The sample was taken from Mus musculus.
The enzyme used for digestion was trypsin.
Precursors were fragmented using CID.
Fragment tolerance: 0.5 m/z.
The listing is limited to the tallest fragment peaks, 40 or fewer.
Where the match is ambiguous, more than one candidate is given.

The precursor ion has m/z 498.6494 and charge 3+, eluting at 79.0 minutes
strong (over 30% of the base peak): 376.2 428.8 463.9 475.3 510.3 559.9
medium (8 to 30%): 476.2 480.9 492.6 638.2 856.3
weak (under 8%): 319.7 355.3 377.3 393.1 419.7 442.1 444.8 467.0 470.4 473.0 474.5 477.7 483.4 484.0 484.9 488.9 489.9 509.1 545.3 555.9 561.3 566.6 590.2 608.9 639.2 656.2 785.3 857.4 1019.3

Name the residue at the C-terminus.
Lysine, i.e. K.

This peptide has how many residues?
Number of residues: 9.

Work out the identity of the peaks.
376.2 is y(1) +K[TMT6plex], 475.3 is y(2) +V, 638.2 is y(3) +Y, 355.3 is y(4)++ +A, 656.2 is b(4), 785.3 is b(5) +E, 393.1 is b(5)++, 856.3 is b(6) +A, 428.8 is b(6)++, 1019.3 is b(7) +Y, 510.3 is b(7)++, 559.9 is b(8)++ +V, 492.6 is prec-H2O+++, 377.3 is y(1) isotope, 639.2 is y(3) isotope, 857.4 is b(6) isotope

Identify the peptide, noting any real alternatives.
[TMT6plex]-SLLLEAYVK[TMT6plex]
Posterior probability: 99%

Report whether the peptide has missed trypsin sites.
No missed sites.

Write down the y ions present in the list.
y1, y2, y3 and y4.

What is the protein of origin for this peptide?
CCR4-NOT transcription complex subunit 1 (Cnot1, Q6ZQ08), residues 1218 to 1226.